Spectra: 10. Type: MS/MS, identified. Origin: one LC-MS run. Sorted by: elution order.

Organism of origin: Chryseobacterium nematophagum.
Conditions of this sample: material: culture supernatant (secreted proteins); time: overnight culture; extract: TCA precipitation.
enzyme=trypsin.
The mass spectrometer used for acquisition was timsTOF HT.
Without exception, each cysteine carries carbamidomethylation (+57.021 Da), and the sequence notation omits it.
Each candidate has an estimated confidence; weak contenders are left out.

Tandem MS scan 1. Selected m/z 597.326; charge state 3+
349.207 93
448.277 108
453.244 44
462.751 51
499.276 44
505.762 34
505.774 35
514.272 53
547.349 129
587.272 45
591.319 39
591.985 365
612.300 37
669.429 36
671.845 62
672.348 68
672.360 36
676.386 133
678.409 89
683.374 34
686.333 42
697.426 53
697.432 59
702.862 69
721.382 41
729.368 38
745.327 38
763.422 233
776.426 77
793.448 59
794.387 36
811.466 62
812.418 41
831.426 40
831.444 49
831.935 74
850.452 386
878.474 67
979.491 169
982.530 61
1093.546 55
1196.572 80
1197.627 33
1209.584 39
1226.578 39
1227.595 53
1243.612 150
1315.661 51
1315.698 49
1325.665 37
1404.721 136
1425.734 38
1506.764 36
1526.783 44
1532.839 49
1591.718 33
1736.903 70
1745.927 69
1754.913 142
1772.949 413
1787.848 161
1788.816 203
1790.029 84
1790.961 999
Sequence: KEKPLTNESSEVVTTK - almost certain, 99%
Modifications: none | Monoisotopic mass: 1788.9469 Da
Ions assigned:
349.207	y3
448.277	y4
505.762	b9-NH3++
514.272	b9++
547.349	y5
591.319	precursor-H2O+++
669.429	a6
671.845	b12++
672.348	b12++ isotope
676.386	y6
697.426	b6
702.862	y13++
721.382	b13++
763.422	y7
793.448	b7-H2O
811.466	b7
831.426	y15++
831.935	y15++ isotope
850.452	y8
979.491	y9
1093.546	y10
1226.578	b11-NH3
1243.612	b11
1325.665	b12-NH3
1404.721	y13
1532.839	y14

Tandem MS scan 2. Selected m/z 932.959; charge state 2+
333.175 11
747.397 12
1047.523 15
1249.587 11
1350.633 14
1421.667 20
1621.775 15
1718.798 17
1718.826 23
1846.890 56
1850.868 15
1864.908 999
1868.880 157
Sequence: GSVSLATSDHYTNAKGEK - highly likely, 90%
Modifications: none | Monoisotopic mass: 1863.8963 Da | Protein: Single-stranded DNA-binding protein (ssb, A0A3M7TI54) | Position in protein: 29-46
Ions assigned:
333.175	y3
747.397	y7
1047.523	y9
1249.587	y11
1350.633	y12
1421.667	y13
1621.775	y15
1718.798	b17
1864.908	precursor

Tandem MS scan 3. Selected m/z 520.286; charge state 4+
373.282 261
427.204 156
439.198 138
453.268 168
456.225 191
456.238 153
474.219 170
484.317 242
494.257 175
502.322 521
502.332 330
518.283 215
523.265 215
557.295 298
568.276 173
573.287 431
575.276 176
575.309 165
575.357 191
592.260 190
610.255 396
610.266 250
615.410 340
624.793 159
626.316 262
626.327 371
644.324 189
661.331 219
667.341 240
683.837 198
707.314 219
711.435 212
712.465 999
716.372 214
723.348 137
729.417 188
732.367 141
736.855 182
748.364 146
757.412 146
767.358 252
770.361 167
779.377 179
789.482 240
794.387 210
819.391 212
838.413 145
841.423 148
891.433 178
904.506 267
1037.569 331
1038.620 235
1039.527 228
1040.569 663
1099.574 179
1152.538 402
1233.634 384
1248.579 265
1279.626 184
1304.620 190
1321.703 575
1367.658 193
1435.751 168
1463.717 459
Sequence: SKEEVAIHKNDDPIELIK - almost certain, 99%
Modifications: none | Monoisotopic mass: 2077.1055 Da | Protein: Pyruvate dehydrogenase E1 component subunit alpha (pdhA, A0A3M7LD74) | Position in protein: 255-272
Ions assigned:
373.282	y3
453.268	int. PIEL
456.225	b12+++
474.219	b4
484.317	y4-H2O
502.322	y4
573.287	b5
615.410	y5
626.316	b11++
644.324	b6
683.837	b12++
712.465	y6
723.348	b13-H2O++
729.417	a7
732.367	b13++
757.412	b7
1039.527	y9-NH3
1233.634	b11-H2O
1321.703	y11
1463.717	b13

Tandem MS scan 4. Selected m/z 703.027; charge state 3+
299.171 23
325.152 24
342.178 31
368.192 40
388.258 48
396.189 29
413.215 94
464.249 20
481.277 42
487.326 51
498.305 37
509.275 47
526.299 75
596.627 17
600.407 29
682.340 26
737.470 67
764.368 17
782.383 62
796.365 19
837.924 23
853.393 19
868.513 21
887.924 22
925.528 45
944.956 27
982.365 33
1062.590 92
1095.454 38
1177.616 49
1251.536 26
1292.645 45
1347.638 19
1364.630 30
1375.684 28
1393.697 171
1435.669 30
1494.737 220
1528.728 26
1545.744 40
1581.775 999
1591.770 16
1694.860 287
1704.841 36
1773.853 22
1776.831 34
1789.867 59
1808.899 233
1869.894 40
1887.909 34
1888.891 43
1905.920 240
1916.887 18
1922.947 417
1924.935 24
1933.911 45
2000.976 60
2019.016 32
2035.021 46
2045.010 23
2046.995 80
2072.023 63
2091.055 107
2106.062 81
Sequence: ALNNLSTTDDHGMHIVGLAK - almost certain, 99%
Modifications: none | Monoisotopic mass: 2106.0528 Da
Ions assigned:
299.171	b3
342.178	int. LNN
388.258	y4
396.189	b4-NH3
413.215	b4
487.326	y5
498.305	a5
509.275	b5-NH3
526.299	b5
600.407	y6
737.470	y7
782.383	y15-H2O++
868.513	y8
925.528	y9
1062.590	y10
1177.616	y11
1292.645	y12
1375.684	y13-H2O
1393.697	y13
1494.737	y14
1581.775	y15
1694.860	y16
1776.831	b17
1808.899	y17
1905.920	y18-NH3
1922.947	y18
2019.016	y19-NH3

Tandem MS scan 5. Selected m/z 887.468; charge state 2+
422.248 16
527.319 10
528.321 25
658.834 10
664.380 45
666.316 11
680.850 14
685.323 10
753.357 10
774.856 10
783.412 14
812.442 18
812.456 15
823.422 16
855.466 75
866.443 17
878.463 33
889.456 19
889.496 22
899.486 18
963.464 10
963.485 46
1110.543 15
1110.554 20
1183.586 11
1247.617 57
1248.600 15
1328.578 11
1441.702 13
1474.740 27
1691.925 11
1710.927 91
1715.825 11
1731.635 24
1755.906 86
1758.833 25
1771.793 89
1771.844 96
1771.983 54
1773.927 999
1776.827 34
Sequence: VTVNIHFPTVEDM(ox)KK - highly likely, 90%
Modifications: oxidation on M13 | Monoisotopic mass: 1772.9131 Da | Protein: SRPBCC domain-containing protein (D1632_03070, A0A3M7LDZ8) | Position in protein: 125-139
Ions assigned:
422.248	y3
527.319	b5
664.380	b6
666.316	y5
680.850	y11++
855.466	precursor-CH4SO++
866.443	y7
878.463	precursor-H2O++
899.486	y8-CH4SO
963.485	y8
1110.554	y9
1247.617	y10
1474.740	y12
1773.927	precursor

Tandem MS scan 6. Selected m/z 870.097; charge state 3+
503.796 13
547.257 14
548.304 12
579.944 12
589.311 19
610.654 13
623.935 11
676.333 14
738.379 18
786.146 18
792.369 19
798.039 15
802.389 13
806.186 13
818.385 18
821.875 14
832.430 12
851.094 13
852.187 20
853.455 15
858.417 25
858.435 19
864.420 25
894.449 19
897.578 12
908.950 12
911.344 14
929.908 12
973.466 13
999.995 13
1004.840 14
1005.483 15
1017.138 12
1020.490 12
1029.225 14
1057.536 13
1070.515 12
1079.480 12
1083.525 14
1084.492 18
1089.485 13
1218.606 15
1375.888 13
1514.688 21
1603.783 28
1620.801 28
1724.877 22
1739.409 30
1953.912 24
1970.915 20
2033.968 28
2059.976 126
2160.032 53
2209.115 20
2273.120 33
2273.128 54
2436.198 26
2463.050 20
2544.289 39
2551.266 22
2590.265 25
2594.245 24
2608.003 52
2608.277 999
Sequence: ATYLVDETGKIFHESVNDM(ox)PLGR - highly likely, 90%
Modifications: oxidation on M19 | Monoisotopic mass: 2607.2639 Da
Ions assigned:
548.304	b5
589.311	y5
738.379	b13++
792.369	b7
818.385	y7
853.455	y8-CH4SO
858.435	y15++
864.420	precursor-NH3+++
908.950	y16++
973.466	y17++
1218.606	y21++
2160.032	y19
2209.115	y20-CH4SO
2273.120	y20
2436.198	y21
2608.277	precursor

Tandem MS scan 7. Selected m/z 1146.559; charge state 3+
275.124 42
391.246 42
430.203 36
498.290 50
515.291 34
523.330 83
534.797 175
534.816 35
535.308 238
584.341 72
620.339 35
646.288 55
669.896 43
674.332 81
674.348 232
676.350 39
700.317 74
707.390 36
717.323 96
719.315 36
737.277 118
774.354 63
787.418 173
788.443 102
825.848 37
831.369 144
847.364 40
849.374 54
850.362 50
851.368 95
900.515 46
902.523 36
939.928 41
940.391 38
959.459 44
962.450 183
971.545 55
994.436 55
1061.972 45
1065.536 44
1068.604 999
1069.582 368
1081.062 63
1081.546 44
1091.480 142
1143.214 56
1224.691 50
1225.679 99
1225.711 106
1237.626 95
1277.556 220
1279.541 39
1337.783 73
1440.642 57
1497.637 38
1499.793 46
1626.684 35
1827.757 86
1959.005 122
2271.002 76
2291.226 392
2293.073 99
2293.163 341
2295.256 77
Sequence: M(ox)IPCSLMLEGEYGQSDICLGVPAIIGANGVEK - highly likely, 85%; none of these - less likely, 15%
Modifications: oxidation on M1 | Monoisotopic mass: 3436.6387 Da | Protein: Malate dehydrogenase (D1631_07460, A0A3M7LBH1) | Position in protein: 247-278
Ions assigned:
534.797	y11++
584.341	y12++
674.348	y7
700.317	b6-H2O
787.418	y8
831.369	b7-H2O
849.374	b7
900.515	y9
962.450	b8
971.545	y10
1068.604	y11
1081.062	y21++
1091.480	b9
1224.691	y13
1277.556	b11
1337.783	y14
1440.642	b12
1497.637	b13
1827.757	b16
2271.002	b20

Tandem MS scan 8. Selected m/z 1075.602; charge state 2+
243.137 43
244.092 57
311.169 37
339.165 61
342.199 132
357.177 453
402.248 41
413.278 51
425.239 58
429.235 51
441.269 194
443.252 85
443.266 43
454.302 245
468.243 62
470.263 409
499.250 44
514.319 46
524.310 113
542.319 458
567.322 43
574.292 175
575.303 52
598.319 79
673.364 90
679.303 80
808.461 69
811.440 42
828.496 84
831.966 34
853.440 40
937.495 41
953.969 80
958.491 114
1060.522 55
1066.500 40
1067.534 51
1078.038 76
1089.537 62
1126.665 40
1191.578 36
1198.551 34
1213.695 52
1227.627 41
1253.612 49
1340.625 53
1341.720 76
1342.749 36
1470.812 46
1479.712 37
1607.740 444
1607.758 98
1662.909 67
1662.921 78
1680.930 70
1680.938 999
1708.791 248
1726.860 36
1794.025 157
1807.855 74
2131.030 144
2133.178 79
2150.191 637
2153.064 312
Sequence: ENIIPLQESGQLNFLPLPK - highly likely, 95%
Modifications: none | Monoisotopic mass: 2149.1783 Da | Protein: MBL fold metallo-hydrolase (D1631_17405, A0A3M7TKA9) | Position in protein: 154-172
Ions assigned:
244.092	b2
339.165	b3-H2O
357.177	b3
454.302	y4
468.243	int. PLQE
470.263	b4
567.322	b5
808.461	b7
828.496	y7
831.966	y15-H2O++
937.495	b8
1126.665	y10
1191.578	b11-H2O
1213.695	y11
1342.749	y12
1470.812	y13
1662.921	y15-H2O
1680.930	y15
1794.025	y16
2150.191	precursor
Probable second peptide in the scan: LEVVTPEEYMGDIVGDLNR [z=2] - y3 402.248, b4 441.269, b5 542.319, y5 574.292, y6 673.364, y9 958.491, b9 1060.522, y10 1089.537, y14 1607.740, y15 1708.791, y16 1807.855

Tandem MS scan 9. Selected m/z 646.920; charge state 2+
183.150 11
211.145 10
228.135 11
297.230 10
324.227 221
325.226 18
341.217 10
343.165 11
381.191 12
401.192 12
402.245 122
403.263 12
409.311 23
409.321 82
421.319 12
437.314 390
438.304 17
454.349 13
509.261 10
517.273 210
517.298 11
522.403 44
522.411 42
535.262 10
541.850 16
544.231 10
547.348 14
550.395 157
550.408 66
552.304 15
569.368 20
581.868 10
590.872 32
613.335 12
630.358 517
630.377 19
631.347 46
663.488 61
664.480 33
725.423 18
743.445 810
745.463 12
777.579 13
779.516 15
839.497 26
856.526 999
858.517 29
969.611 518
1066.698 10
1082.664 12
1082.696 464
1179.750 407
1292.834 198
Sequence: IPLIIILDNIR - almost certain, 99%
Modifications: none | Monoisotopic mass: 1291.8228 Da
Ions assigned:
183.150	a2
211.145	b2
228.135	int. NI
324.227	b3
343.165	int. LDN
402.245	y3
409.321	a4
437.314	b4
517.273	y4
522.403	a5
541.850	y9++
550.395	b5
581.868	y10-NH3++
613.335	y5-NH3
630.358	y5
663.488	b6
725.423	y6-H2O
743.445	y6
839.497	y7-NH3
856.526	y7
969.611	y8
1082.696	y9
1179.750	y10
1292.834	precursor

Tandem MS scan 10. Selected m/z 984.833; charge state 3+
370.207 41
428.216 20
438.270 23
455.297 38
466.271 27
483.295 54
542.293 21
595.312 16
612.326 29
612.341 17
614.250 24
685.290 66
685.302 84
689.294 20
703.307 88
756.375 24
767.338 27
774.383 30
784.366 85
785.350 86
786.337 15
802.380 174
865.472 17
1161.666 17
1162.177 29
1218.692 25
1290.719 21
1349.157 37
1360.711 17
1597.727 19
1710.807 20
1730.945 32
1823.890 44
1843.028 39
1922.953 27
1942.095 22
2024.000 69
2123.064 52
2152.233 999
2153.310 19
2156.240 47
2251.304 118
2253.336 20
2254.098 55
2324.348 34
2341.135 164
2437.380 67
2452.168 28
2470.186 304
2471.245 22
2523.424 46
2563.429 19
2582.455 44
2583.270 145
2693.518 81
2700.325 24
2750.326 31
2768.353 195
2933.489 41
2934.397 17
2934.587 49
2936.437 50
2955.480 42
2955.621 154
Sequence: AIANIESMVTVIIDDDEYSFHLNSKK - highly likely, 90%
Modifications: none | Monoisotopic mass: 2951.4586 Da
Ions assigned:
370.207	b4
428.216	int. ANIE
455.297	a5
466.271	b5-NH3
483.295	b5
595.312	b6-NH3
612.341	b6
1349.157	y23++
1597.727	y13
1710.807	y14
1823.890	y15
1922.953	y16
2024.000	y17
2123.064	y18
2254.098	y19
2341.135	y20
2452.168	y21-H2O
2470.186	y21
2583.270	y22
2750.326	y24-H2O
2768.353	y24
Probable second peptide in the scan: EMLGSNAVPIVLPIGAEEDFKGVVDLIK [z=3] - b7 703.307, b8 802.380, y17 1843.028, y18 1942.095, y20 2152.233, y21 2251.304, y24 2523.424, y26 2693.518